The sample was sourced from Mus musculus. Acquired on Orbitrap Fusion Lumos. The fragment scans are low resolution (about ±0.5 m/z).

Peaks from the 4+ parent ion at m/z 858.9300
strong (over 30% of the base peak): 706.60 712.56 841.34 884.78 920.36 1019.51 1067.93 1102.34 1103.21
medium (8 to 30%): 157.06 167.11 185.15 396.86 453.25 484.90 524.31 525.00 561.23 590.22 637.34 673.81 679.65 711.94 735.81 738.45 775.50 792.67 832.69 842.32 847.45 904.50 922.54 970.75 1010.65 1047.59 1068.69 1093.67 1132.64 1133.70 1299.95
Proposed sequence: unknown